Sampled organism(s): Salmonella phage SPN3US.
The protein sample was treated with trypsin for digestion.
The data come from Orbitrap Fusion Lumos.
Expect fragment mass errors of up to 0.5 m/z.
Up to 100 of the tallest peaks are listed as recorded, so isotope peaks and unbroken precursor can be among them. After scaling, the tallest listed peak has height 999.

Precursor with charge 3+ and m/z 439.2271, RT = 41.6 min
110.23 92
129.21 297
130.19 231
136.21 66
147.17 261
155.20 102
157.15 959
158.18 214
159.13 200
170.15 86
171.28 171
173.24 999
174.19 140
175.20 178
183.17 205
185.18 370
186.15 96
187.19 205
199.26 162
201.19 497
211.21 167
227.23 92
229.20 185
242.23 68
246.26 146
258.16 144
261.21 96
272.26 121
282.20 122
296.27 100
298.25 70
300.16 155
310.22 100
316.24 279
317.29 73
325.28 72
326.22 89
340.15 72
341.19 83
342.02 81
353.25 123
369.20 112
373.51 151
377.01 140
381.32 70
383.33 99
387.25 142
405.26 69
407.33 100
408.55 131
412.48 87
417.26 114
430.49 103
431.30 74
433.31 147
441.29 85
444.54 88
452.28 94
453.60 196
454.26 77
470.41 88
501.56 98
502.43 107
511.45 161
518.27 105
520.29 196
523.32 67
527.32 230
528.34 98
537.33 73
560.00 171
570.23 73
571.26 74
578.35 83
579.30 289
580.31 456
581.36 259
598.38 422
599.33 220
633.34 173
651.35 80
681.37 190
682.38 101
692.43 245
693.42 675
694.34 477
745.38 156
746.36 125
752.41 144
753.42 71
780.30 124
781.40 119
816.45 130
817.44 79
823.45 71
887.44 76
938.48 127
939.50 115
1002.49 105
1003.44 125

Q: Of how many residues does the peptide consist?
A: It contains 13 residues.

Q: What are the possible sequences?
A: ISLDAAM[Oxidation]ASGHVK, very strong, 98%

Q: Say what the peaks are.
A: [(110.23, "H immonium"), (147.17, "y1"), (173.24, "a2"), (201.19, "b2"), (246.26, "y2"), (296.27, "b3-H2O"), (373.51, "y7++"), (383.33, "y3"), (444.54, "y9++"), (527.32, "y5"), (528.34, "y5 13C"), (571.26, "b6"), (598.38, "y6"), (599.33, "y6 13C"), (745.38, "y7"), (816.45, "y8"), (817.44, "y8 13C"), (887.44, "y9"), (1002.49, "y10")]

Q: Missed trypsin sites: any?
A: None present.

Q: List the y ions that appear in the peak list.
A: y1, y2, y3, y5, y6, y7, y8, y9 and y10.

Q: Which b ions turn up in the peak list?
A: b2 and b6.

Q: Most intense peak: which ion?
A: m/z 173.24 is identified as a2, representing the first 2 residues (IS), charge 1+, minus CO.